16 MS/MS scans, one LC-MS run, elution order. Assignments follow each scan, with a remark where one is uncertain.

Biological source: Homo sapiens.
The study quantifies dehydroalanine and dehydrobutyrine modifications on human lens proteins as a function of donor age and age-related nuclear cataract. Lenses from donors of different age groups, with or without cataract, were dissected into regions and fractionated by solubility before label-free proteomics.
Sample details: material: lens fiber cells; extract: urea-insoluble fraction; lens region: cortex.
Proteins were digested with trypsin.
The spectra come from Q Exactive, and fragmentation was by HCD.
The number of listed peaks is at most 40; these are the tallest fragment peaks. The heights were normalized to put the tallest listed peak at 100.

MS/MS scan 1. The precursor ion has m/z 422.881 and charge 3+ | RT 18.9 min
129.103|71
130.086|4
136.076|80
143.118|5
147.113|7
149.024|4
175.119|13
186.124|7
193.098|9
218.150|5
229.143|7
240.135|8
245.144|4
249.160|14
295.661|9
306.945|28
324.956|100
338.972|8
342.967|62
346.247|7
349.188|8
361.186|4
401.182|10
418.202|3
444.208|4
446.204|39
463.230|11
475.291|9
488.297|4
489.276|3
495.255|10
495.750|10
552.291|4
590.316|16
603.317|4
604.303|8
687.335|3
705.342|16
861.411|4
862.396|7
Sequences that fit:
* YLKEEDAN[Deamidated]RK | 0.35
* YLKEEDANR[Deamidated]K | 0.05
Positional isomers that this scan does not fully resolve.
Observed mass: 1265.621 Da
Identified fragments for the leading candidate:
129.103|71 "y_1-H2O"
130.086|4 "y_1-NH3"
136.076|80 "Y immonium"
143.118|5 "?"
147.113|7 "y_1"
149.024|4 "?"
175.119|13 "?"
186.124|7 "?"
193.098|9 "?"
218.150|5 "?"
229.143|7 "?"
240.135|8 "?"
245.144|4 "y_4(2+)"
249.160|14 "a_2"
295.661|9 "?"
306.945|28 "?"
324.956|100 "?"
338.972|8 "?"
342.967|62 "?"
346.247|7 "?"
349.188|8 "?"
361.186|4 "?"
401.182|10 "?"
418.202|3 "?"
444.208|4 "?"
446.204|39 "?"
463.230|11 "?"
475.291|9 "?"
488.297|4 "?"
489.276|3 "y_4"
495.255|10 "?"
495.750|10 "y_8(2+)"
552.291|4 "y_9(2+)"
590.316|16 "?"
603.317|4 "?"
604.303|8 "y_5"
687.335|3 "?"
705.342|16 "?"
861.411|4 "?"
862.396|7 "y_7"

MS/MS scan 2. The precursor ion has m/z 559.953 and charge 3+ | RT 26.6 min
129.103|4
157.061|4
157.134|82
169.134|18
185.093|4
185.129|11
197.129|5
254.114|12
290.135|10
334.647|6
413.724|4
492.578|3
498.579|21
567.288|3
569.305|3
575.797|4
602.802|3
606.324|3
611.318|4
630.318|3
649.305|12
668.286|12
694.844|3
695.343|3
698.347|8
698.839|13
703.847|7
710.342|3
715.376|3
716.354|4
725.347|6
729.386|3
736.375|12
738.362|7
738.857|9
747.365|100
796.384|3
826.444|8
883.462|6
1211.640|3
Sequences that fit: not identified
Observed mass: 1676.837 Da

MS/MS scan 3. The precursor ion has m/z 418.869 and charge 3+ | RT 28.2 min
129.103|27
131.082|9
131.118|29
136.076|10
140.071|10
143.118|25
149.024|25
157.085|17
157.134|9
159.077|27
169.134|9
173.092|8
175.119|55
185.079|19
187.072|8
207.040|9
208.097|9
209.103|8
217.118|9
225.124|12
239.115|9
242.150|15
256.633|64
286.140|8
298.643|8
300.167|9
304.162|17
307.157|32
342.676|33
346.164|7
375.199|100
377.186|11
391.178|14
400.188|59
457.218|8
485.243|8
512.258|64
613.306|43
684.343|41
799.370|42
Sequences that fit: none found
Observed mass: 1253.585 Da

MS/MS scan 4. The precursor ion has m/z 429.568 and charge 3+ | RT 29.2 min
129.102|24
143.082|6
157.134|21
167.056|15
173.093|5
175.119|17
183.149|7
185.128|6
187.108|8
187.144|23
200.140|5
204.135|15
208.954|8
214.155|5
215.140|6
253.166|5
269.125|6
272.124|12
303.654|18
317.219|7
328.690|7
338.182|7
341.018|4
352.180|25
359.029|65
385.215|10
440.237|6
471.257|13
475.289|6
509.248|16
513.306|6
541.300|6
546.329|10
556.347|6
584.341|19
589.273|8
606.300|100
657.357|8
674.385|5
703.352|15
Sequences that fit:
* AKAAELPPGNYR | 0.99
Observed mass: 1285.682 Da; Termini: one end was not made by the enzyme
Identified fragments:
129.102|24 "?"
143.082|6 "int. AA"
157.134|21 "?"
167.056|15 "?"
173.093|5 "?"
175.119|17 "y_1"
183.149|7 "?"
185.128|6 "?"
187.108|8 "?"
187.144|23 "?"
200.140|5 "b_2"
204.135|15 "?"
208.954|8 "?"
214.155|5 "?"
215.140|6 "?"
253.166|5 "b_3-H2O"
269.125|6 "int. PGN"
272.124|12 "int. AAE"
303.654|18 "y_5(2+)"
317.219|7 "?"
328.690|7 "?"
338.182|7 "y_2"
341.018|4 "?"
352.180|25 "y_6(2+)"
359.029|65 "?"
385.215|10 "?"
440.237|6 "?"
471.257|13 "b_5"
475.289|6 "?"
509.248|16 "y_4"
513.306|6 "?"
541.300|6 "?"
546.329|10 "?"
556.347|6 "a_6"
584.341|19 "b_6"
589.273|8 "y_5-NH3"
606.300|100 "y_5"
657.357|8 "?"
674.385|5 "?"
703.352|15 "y_6"

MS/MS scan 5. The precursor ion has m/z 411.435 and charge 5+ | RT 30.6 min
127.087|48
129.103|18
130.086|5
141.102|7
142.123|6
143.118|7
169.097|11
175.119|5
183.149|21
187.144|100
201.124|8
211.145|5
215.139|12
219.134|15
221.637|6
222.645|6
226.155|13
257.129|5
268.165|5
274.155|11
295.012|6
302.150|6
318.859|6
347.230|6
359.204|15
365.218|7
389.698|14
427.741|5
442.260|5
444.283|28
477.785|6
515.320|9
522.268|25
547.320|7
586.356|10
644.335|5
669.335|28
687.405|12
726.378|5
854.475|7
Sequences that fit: no peptide assigned
Observed mass: 2052.139 Da

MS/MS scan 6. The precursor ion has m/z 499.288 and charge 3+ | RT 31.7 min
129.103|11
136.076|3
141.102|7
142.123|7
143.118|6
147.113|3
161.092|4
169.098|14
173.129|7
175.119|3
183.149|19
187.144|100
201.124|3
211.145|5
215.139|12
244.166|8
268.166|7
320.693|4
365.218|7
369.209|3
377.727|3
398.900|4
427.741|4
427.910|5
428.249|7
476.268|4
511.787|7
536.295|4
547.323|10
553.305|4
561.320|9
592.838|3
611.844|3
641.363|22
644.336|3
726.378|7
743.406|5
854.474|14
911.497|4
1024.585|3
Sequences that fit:
* TLTSIVHLER[Deamidated]TPK | 0.35
Observed mass: 1494.842 Da
Identified fragments:
129.103|11 "y_1-H2O"
136.076|3 "?"
141.102|7 "?"
142.123|7 "?"
143.118|6 "?"
147.113|3 "y_1"
161.092|4 "?"
169.098|14 "?"
173.129|7 "int. SI-CO"
175.119|3 "?"
183.149|19 "?"
187.144|100 "a_2"
201.124|3 "int. SI"
211.145|5 "?"
215.139|12 "b_2"
244.166|8 "y_2"
268.166|7 "?"
320.693|4 "?"
365.218|7 "?"
369.209|3 "?"
377.727|3 "?"
398.900|4 "?"
427.741|4 "?"
427.910|5 "y_11(3+)"
428.249|7 "y_11(3+) M+1"
476.268|4 "?"
511.787|7 "?"
536.295|4 "?"
547.323|10 "y_9(2+)"
553.305|4 "?"
561.320|9 "?"
592.838|3 "?"
611.844|3 "?"
641.363|22 "y_11(2+)"
644.336|3 "?"
726.378|7 "?"
743.406|5 "?"
854.474|14 "?"
911.497|4 "?"
1024.585|3 "?"

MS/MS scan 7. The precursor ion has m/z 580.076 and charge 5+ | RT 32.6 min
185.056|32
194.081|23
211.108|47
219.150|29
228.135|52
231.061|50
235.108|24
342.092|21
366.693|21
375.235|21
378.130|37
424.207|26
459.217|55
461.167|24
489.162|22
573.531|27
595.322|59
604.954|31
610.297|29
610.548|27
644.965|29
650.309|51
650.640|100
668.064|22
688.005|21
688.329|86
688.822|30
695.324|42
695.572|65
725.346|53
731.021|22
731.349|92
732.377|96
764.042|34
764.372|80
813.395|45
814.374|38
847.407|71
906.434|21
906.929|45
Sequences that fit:
* VQDDFVEIHGKHN[Deamidated]ERQDDHGYISR picked at isotope +1 | 0.90
Observed mass: 2895.344 Da (M+1 peak)
Identified fragments:
185.056|32 "?"
194.081|23 "?"
211.108|47 "b_2-NH3"
219.150|29 "?"
228.135|52 "b_2"
231.061|50 "int. DD"
235.108|24 "?"
342.092|21 "?"
366.693|21 "y_6(2+)"
375.235|21 "y_3"
378.130|37 "int. DDF"
424.207|26 "y_7(2+)"
459.217|55 "y_11(3+)"
461.167|24 "?"
489.162|22 "?"
573.531|27 "?"
595.322|59 "y_5"
604.954|31 "y_15(3+)"
610.297|29 "?"
610.548|27 "?"
644.965|29 "?"
650.309|51 "?"
650.640|100 "y_16(3+)"
668.064|22 "?"
688.005|21 "?"
688.329|86 "y_11(2+)"
688.822|30 "?"
695.324|42 "?"
695.572|65 "?"
725.346|53 "?"
731.021|22 "?"
731.349|92 "y_18(3+)"
732.377|96 "y_6"
764.042|34 "?"
764.372|80 "y_19(3+)"
813.395|45 "y_20(3+)"
814.374|38 "y_13(2+)"
847.407|71 "y_7"
906.434|21 "?"
906.929|45 "y_15(2+)"

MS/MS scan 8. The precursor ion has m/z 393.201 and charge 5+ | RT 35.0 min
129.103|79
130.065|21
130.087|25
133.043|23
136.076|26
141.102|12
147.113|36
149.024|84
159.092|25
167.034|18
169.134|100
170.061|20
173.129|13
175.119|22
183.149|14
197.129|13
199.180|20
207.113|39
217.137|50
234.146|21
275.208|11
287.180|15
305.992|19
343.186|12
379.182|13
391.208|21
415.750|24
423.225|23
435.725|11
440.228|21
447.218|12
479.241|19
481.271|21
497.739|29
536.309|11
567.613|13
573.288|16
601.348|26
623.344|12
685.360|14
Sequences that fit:
* LMSFRPIC[Carbamidomethyl]SANH[Carbamidomethyl]KESK | 0.20
* LMSFRPIC[Carbamidomethyl]SANHK[Carbamidomethyl]ESK | 0.15
* LMSFRPIC[Carbamidomethyl]SANHKE[Carbamidomethyl]SK | 0.05
Positional isomers that this scan does not fully resolve.
Observed mass: 1960.969 Da
Identified fragments for the leading candidate:
129.103|79 "y_1-H2O"
130.065|21 "?"
130.087|25 "y_1-NH3"
133.043|23 "C(cam) immonium"
136.076|26 "?"
141.102|12 "?"
147.113|36 "y_1"
149.024|84 "?"
159.092|25 "?"
167.034|18 "?"
169.134|100 "?"
170.061|20 "?"
173.129|13 "?"
175.119|22 "?"
183.149|14 "?"
197.129|13 "?"
199.180|20 "?"
207.113|39 "?"
217.137|50 "a_2"
234.146|21 "y_2"
275.208|11 "?"
287.180|15 "?"
305.992|19 "?"
343.186|12 "y_5(2+)"
379.182|13 "?"
391.208|21 "int. SFR"
415.750|24 "?"
423.225|23 "?"
435.725|11 "y_7(2+)"
440.228|21 "?"
447.218|12 "?"
479.241|19 "?"
481.271|21 "?"
497.739|29 "?"
536.309|11 "?"
567.613|13 "?"
573.288|16 "y_14(3+)"
601.348|26 "?"
623.344|12 "?"
685.360|14 "y_5"

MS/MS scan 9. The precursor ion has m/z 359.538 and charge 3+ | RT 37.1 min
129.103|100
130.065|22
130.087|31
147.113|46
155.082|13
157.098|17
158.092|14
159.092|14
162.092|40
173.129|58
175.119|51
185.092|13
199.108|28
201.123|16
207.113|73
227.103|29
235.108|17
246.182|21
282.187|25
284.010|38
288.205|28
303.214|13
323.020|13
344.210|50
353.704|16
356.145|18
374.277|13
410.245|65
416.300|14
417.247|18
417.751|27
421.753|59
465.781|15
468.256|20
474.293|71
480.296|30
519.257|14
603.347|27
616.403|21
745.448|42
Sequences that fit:
* FSPEELKVK | 0.99
Observed mass: 1075.592 Da; Termini: one end was not made by the enzyme
Identified fragments:
129.103|100 "y_1-H2O"
130.065|22 "?"
130.087|31 "y_1-NH3"
147.113|46 "y_1"
155.082|13 "?"
157.098|17 "?"
158.092|14 "?"
159.092|14 "?"
162.092|40 "?"
173.129|58 "?"
175.119|51 "?"
185.092|13 "?"
199.108|28 "?"
201.123|16 "?"
207.113|73 "a_2"
227.103|29 "?"
235.108|17 "b_2"
246.182|21 "y_2"
282.187|25 "?"
284.010|38 "?"
288.205|28 "?"
303.214|13 "?"
323.020|13 "?"
344.210|50 "?"
353.704|16 "?"
356.145|18 "int. PEE"
374.277|13 "y_3"
410.245|65 "?"
416.300|14 "?"
417.247|18 "?"
417.751|27 "?"
421.753|59 "y_7(2+)"
465.781|15 "?"
468.256|20 "?"
474.293|71 "?"
480.296|30 "?"
519.257|14 "?"
603.347|27 "?"
616.403|21 "y_5"
745.448|42 "y_6"

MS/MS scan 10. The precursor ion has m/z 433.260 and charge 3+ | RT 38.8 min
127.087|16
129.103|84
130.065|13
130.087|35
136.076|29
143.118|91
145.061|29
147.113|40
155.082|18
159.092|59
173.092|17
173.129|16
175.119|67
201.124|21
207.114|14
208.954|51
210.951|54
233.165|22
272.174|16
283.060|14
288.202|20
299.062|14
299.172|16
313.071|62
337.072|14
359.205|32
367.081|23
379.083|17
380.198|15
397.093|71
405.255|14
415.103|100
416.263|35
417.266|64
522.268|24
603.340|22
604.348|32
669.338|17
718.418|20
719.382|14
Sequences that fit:
* LFDIH[Carbamidomethyl]KQVLK | 0.20
* LFDIHK[Carbamidomethyl]QVLK | 0.15
Positional isomers that this scan does not fully resolve.
Observed mass: 1296.758 Da
Identified fragments for the leading candidate:
127.087|16 "?"
129.103|84 "y_1-H2O"
130.065|13 "?"
130.087|35 "y_1-NH3"
136.076|29 "?"
143.118|91 "?"
145.061|29 "?"
147.113|40 "y_1"
155.082|18 "?"
159.092|59 "?"
173.092|17 "?"
173.129|16 "?"
175.119|67 "?"
201.124|21 "?"
207.114|14 "?"
208.954|51 "?"
210.951|54 "?"
233.165|22 "a_2"
272.174|16 "?"
283.060|14 "?"
288.202|20 "?"
299.062|14 "?"
299.172|16 "?"
313.071|62 "?"
337.072|14 "?"
359.205|32 "?"
367.081|23 "?"
379.083|17 "?"
380.198|15 "?"
397.093|71 "?"
405.255|14 "y_6(2+)"
415.103|100 "?"
416.263|35 "?"
417.266|64 "?"
522.268|24 "?"
603.340|22 "?"
604.348|32 "?"
669.338|17 "?"
718.418|20 "?"
719.382|14 "?"

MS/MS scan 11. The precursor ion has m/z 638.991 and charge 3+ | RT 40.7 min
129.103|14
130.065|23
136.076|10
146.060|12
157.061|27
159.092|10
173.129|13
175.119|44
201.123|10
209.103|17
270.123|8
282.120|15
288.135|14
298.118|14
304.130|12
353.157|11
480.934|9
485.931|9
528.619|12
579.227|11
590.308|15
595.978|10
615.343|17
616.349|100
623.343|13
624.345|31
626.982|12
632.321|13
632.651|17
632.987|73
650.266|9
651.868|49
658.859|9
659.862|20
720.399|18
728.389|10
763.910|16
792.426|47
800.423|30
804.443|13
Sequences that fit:
* EWGSHAP[Oxidation]TFQVQSIRR | 0.20
* EW[Oxidation]GSHAPTFQVQSIRR | 0.10
Positional isomers that this scan does not fully resolve.
Observed mass: 1913.951 Da
Identified fragments for the leading candidate:
129.103|14 "?"
130.065|23 "?"
136.076|10 "?"
146.060|12 "?"
157.061|27 "?"
159.092|10 "W immonium"
173.129|13 "?"
175.119|44 "y_1"
201.123|10 "?"
209.103|17 "?"
270.123|8 "?"
282.120|15 "int. GSH"
288.135|14 "a_2"
298.118|14 "b_2-H2O"
304.130|12 "?"
353.157|11 "int. GSHA"
480.934|9 "?"
485.931|9 "?"
528.619|12 "?"
579.227|11 "b_5-H2O"
590.308|15 "?"
595.978|10 "y_15(3+)"
615.343|17 "y_10-H2O(2+)"
616.349|100 "?"
623.343|13 "?"
624.345|31 "y_10(2+)"
626.982|12 "?"
632.321|13 "?"
632.651|17 "?"
632.987|73 "precursor-H2O(3+)"
650.266|9 "b_6-H2O"
651.868|49 "?"
658.859|9 "?"
659.862|20 "y_11(2+)"
720.399|18 "?"
728.389|10 "y_12(2+)"
763.910|16 "?"
792.426|47 "?"
800.423|30 "y_14(2+)"
804.443|13 "?"

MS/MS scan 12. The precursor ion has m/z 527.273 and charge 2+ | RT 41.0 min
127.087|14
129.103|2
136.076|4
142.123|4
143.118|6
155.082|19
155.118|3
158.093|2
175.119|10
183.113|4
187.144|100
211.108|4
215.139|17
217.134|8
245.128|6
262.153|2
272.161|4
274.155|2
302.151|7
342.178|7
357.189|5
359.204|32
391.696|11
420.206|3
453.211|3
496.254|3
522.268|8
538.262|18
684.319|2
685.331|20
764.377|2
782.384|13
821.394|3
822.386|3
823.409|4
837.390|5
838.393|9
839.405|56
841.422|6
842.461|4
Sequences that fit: unknown
Observed mass: 1052.531 Da

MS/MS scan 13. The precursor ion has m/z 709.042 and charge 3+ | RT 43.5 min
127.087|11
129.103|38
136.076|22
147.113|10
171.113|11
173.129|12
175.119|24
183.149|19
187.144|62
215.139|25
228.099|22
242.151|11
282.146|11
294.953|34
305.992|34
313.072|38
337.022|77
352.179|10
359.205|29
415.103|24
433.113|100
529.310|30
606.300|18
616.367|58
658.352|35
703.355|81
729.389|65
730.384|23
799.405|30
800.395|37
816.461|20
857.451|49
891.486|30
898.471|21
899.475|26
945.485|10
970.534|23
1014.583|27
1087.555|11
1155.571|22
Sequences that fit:
* DVTRGQAAVQQ[Deamidated]LQAEGLSPR | 0.35
* DVTRGQAAVQ[Deamidated]QLQAEGLSPR | 0.30
* DVTRGQ[Deamidated]AAVQQLQAEGLSPR | 0.15
Positional isomers that this scan does not fully resolve.
Observed mass: 2124.104 Da
Identified fragments for the leading candidate:
127.087|11 "?"
129.103|38 "?"
136.076|22 "?"
147.113|10 "?"
171.113|11 "?"
173.129|12 "?"
175.119|24 "y_1"
183.149|19 "?"
187.144|62 "?"
215.139|25 "?"
228.099|22 "?"
242.151|11 "int. AAV"
282.146|11 "?"
294.953|34 "?"
305.992|34 "?"
313.072|38 "?"
337.022|77 "?"
352.179|10 "?"
359.205|29 "y_3"
415.103|24 "?"
433.113|100 "?"
529.310|30 "y_5"
606.300|18 "?"
616.367|58 "?"
658.352|35 "y_6"
703.355|81 "precursor-NH3(3+)"
729.389|65 "y_7"
730.384|23 "?"
799.405|30 "b_8"
800.395|37 "?"
816.461|20 "?"
857.451|49 "y_8"
891.486|30 "?"
898.471|21 "b_9"
899.475|26 "?"
945.485|10 "?"
970.534|23 "y_9"
1014.583|27 "?"
1087.555|11 "?"
1155.571|22 "b_11"

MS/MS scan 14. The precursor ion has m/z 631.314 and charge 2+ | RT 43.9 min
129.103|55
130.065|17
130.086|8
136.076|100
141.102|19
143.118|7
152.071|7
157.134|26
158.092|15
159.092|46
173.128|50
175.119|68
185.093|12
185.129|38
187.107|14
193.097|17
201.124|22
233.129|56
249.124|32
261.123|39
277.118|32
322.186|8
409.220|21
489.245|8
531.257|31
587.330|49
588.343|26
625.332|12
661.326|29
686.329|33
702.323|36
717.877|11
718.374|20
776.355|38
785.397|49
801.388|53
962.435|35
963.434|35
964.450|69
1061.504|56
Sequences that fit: not identified
Observed mass: 1260.613 Da

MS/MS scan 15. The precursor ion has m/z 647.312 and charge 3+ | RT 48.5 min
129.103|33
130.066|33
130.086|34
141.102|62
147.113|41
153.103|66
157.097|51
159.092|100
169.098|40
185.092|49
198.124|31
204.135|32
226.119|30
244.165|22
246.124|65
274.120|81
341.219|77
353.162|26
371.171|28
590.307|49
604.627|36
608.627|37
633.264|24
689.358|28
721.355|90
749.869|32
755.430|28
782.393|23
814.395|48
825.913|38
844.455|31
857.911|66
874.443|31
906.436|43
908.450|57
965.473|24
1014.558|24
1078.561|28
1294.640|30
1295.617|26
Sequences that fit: no confident match
Observed mass: 1938.914 Da

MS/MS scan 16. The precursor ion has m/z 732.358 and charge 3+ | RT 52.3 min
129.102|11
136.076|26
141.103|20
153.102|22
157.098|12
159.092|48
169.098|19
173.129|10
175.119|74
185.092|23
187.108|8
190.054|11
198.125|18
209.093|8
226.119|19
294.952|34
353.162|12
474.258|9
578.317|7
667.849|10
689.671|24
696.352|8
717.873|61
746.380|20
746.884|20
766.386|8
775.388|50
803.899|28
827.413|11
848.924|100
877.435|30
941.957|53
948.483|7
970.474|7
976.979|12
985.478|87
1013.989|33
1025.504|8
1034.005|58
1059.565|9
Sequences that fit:
* [Carbamidomethyl]-APSWFDTGLSEMRLEKDR | 0.40
Observed mass: 2194.052 Da
Identified fragments:
129.102|11 "?"
136.076|26 "?"
141.103|20 "?"
153.102|22 "?"
157.098|12 "int. PS-CO"
159.092|48 "W immonium"
169.098|19 "?"
173.129|10 "?"
175.119|74 "y_1"
185.092|23 "int. PS"
187.108|8 "?"
190.054|11 "?"
198.125|18 "a_2"
209.093|8 "?"
226.119|19 "b_2"
294.952|34 "?"
353.162|12 "?"
474.258|9 "y_7(2+)"
578.317|7 "?"
667.849|10 "?"
689.671|24 "y_17(3+)"
696.352|8 "?"
717.873|61 "y_12(2+)"
746.380|20 "?"
746.884|20 "?"
766.386|8 "y_13-H2O(2+)"
775.388|50 "y_13(2+)"
803.899|28 "?"
827.413|11 "?"
848.924|100 "y_14(2+)"
877.435|30 "?"
941.957|53 "y_15(2+)"
948.483|7 "?"
970.474|7 "?"
976.979|12 "?"
985.478|87 "y_16(2+)"
1013.989|33 "?"
1025.504|8 "?"
1034.005|58 "y_17(2+)"
1059.565|9 "?"